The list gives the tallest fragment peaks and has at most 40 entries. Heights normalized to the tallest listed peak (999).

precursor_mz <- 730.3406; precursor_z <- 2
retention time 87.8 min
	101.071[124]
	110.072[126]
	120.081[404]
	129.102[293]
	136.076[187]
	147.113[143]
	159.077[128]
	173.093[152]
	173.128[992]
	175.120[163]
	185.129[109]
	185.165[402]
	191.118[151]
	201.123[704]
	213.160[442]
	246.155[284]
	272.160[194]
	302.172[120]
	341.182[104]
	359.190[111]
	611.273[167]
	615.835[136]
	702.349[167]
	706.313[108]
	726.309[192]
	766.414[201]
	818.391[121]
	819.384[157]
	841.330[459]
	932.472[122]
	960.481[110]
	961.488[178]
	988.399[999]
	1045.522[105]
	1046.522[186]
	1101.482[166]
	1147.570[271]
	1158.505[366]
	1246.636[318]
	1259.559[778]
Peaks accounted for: 120.081 F immonium, 136.076 Y immonium, 159.077 int. TG, 173.128 a2, 175.120 y1, 201.123 b2, 246.155 y2, 272.160 int. TGL, 302.172 b3, 341.182 b4-H2O, 359.190 b4, 611.273 y5, 726.309 y6, 841.330 y7, 988.399 y8, 1101.482 y9, 1158.505 y10, 1259.559 y11
Match: TVTGLFDDYSDAR (99%)
Mods: none
Calculated monoisotopic mass: 1458.6627 Da
Stretches of unproven order: T1-V2, Y9-D11

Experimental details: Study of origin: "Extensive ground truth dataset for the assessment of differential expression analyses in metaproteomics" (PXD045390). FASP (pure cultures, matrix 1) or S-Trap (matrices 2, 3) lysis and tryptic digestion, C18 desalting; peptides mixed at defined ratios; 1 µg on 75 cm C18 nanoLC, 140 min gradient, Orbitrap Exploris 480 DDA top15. Digestion: trypsin. Instrument: Orbitrap Exploris 480, HCD.